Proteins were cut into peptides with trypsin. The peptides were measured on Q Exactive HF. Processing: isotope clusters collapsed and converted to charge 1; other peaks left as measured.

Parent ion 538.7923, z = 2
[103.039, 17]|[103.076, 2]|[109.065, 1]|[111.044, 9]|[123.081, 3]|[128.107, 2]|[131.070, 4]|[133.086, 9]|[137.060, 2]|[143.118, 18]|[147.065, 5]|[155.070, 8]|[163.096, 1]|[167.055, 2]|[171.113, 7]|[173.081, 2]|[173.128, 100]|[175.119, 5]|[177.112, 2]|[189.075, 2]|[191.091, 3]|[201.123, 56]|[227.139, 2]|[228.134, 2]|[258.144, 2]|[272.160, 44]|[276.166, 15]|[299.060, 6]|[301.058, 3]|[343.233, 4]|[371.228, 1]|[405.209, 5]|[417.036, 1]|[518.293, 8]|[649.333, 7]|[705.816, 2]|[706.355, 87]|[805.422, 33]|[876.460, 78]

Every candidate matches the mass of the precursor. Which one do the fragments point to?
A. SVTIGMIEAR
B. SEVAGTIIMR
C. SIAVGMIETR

Answer: C
The b and y ions that match come to 1 for A, 1 for B and 11 for C.

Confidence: 0.99
Peak identities:
143.118	internal AV-CO
171.113	internal AV
173.128	a2
175.119	y1
201.123	b2
228.134	internal AVG
272.160	b3
276.166	y2
343.233	a4
371.228	b4
405.209	y3
518.293	y4
649.333	y5
706.355	y6
805.422	y7
876.460	y8